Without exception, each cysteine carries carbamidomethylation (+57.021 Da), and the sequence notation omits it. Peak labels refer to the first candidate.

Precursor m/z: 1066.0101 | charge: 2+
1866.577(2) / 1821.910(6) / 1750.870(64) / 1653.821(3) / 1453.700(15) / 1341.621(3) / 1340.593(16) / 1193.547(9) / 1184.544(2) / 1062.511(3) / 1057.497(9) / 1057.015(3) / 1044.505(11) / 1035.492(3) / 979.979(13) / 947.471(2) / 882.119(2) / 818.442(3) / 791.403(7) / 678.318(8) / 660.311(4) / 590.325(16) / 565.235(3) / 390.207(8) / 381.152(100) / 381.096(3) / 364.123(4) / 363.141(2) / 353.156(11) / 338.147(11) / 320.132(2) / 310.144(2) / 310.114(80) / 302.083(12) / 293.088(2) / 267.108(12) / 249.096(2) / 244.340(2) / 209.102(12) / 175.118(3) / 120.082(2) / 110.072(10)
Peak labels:
175.118  y1 +R
390.207  y4 +GSA
590.325  y6 +SI
818.442  y8 +ID
947.471  y9 +E
1062.511  y10 +D
1193.547  y11 +M
1340.593  y12 +F
1453.700  y13 +I
1653.821  y15 +SI
1750.870  y16 +P
1821.910  y17 +A
979.979  y18++ +H
310.114  b2 +[+43.0058]-EH
381.152  b3 +A
565.235  b5 +PS
678.318  b6 +I
791.403  b7 +I
1184.544  b10 +FMD
1044.505  y10-H2O
363.141  b3-H2O
660.311  b6-H2O
353.156  a3
1057.015  p-H2O++
1057.497  p-NH3++
209.102  int HA
110.072  Imm-H
120.082  Imm-F
Putative peptide: [+43.0058]-EHAPSIIFMDEIDSIGSAR - fairly high, 90%
Precursor error: +0.2 ppm; Cleavages seen: 14 of 18; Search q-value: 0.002

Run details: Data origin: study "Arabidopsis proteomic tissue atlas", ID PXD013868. The sample was sourced from Arabidopsis thaliana. Sample details: strain: Columbia-0; genotype: wild type. Peptides were generated by digestion with trypsin. Data were collected with HCD fragmentation on Q Exactive HF.